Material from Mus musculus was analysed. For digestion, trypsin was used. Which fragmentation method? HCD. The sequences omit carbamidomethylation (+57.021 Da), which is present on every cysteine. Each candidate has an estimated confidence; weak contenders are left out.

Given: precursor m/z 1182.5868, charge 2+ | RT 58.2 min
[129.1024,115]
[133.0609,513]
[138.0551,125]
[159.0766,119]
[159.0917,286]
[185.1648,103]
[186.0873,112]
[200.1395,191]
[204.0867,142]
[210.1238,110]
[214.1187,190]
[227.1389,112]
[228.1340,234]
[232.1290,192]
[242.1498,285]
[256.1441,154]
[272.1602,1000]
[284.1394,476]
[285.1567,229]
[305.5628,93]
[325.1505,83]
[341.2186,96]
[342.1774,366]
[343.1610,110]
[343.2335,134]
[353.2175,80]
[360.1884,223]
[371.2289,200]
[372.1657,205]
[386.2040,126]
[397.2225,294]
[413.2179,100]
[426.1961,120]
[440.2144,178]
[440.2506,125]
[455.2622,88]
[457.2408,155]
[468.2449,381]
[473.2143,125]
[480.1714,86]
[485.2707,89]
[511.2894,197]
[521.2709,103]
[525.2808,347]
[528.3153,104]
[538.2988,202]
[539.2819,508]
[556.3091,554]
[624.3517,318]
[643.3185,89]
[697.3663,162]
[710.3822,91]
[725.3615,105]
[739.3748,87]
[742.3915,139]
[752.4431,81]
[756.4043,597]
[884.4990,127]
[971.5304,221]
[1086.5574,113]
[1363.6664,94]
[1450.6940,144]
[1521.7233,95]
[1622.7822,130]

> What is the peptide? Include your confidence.
TGIVNAWTASNYDSKPWIQVN
P(correct): 99%

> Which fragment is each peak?
mz,ion
133.0609,y1
232.1290,y2
360.1884,y3
756.4043,y6
884.4990,y7
971.5304,y8
1086.5574,y9
1363.6664,y11
1450.6940,y12
1521.7233,y13
1622.7822,y14
159.0766,b2
272.1602,b3
371.2289,b4
485.2707,b5
556.3091,b6
742.3915,b7
214.1187,y2-H2O
342.1774,y3-H2O
343.1610,y3-NH3
455.2622,y4-H2O
739.3748,y6-NH3
353.2175,b4-H2O
468.2449,b5-NH3
538.2988,b6-H2O
539.2819,b6-NH3
725.3615,b7-NH3
343.2335,a4
528.3153,a6
186.0873,int NA
200.1395,int QV-CO
228.1340,int QV
242.1498,int IQ
256.1441,int PW-CO
284.1394,int PW
285.1567,int VNA
341.2186,int IQV
372.1657,int NAW
397.2225,int PWI
473.2143,int NAWT
480.1714,int SNYD
525.2808,int PWIQ
624.3517,int PWIQV
159.0917,imm(W)

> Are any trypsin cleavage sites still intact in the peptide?
Count: 0.

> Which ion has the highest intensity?
Ion: b3. m/z: 272.1602. Corresponds to the first 3 residues (TGI), charge 1+.

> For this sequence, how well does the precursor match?
Theoretical m/z = 1182.5846, thus error = +1.9 ppm.